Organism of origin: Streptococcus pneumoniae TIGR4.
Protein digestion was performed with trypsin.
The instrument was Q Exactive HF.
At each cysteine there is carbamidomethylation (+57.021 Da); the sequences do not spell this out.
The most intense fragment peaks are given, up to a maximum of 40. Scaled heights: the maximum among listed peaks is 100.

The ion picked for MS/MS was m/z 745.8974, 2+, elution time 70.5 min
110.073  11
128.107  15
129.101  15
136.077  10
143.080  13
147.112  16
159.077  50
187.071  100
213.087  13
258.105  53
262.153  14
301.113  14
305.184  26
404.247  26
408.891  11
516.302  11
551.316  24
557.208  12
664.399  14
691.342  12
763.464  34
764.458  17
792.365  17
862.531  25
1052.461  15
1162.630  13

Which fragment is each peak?
y1 +K	147.112
y3 +GT	305.184
y4 +V	404.247
y5 +F	551.316
y6 +L	664.399
y7 +V	763.464
y8 +V	862.531
y11 +NDA	1162.630
b2 +DA	187.071
b3 +A	258.105
y1-H2O	129.101
a2	159.077
AA internal	143.080
AND internal	301.113

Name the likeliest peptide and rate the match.
DAAANDAVVLFVGTK
ID confidence: 0.99

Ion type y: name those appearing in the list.
y1, y3, y4, y5, y6, y7, y8 and y11.